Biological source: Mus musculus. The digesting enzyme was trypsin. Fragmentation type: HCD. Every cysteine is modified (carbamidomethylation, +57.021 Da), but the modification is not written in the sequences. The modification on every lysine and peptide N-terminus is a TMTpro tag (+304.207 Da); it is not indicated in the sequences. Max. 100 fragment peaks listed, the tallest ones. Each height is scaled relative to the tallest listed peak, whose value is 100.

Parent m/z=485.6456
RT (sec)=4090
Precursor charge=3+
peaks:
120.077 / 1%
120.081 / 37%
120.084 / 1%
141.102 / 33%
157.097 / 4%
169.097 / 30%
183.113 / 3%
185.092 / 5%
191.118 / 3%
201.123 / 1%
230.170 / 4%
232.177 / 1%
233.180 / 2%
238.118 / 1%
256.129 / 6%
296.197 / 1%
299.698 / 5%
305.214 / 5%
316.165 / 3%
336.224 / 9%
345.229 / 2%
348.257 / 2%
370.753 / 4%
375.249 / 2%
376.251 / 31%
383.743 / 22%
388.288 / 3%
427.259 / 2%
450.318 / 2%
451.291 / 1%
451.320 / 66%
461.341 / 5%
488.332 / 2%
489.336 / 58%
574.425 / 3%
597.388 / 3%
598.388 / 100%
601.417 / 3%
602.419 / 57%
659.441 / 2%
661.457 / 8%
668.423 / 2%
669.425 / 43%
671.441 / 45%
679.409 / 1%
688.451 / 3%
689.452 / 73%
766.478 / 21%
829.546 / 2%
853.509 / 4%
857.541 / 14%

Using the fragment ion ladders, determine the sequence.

The precursor, m/z 485.6456 with charge state 3+, has neutral mass 1453.915 Da.

y ladder from the C-terminus, baseline water + proton = 19.018:
y1 451.320: +432.302 = K(+304.21)
y2 598.388: +147.068 = F
y3 669.425: +71.037 = A
y4 766.478: +97.053 = P
y5 853.509: +87.031 = S
What is left from the last y ion to MH+: 601.41 = residues not identified by this step

Take a proton (1.007) as the start and read the b series from the N-terminus:
b1 376.251: +375.244 = A with the terminal +304.21
b2 489.336: +113.085 = L/I
b3 602.419: +113.083 = L/I
b4 689.452: +87.033 = S
b6 857.541: +168.089 = perhaps A + P (order unknown)
What is left from the last b ion to MH+ less water: 579.37 = perhaps F + K(+304.21) (order unknown)

AILSPAFK is the matched peptide, and its calculated mass is 1453.915 Da. The masses do not tell L from I, so that choice is not read from the ladders.

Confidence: high
Explained peaks:
451.32 → y1
598.39 → y2
299.70 → y2++
669.43 → y3
766.48 → y4
383.74 → y4++
853.51 → y5
427.26 → y5++
376.25 → b1
489.34 → b2
602.42 → b3
689.45 → b4
857.54 → b6
671.44 → b4-H2O
348.26 → a1
461.34 → a2
574.43 → a3
661.46 → a4
829.55 → a6
141.10 → internal PA-CO
157.10 → internal SP-CO
169.10 → internal PA
183.11 → internal LS-H2O
185.09 → internal SP
201.12 → internal LS
238.12 → internal SPA-H2O
256.13 → internal SPA
316.17 → internal PAF
120.08 → F immonium
305.21 → tag ion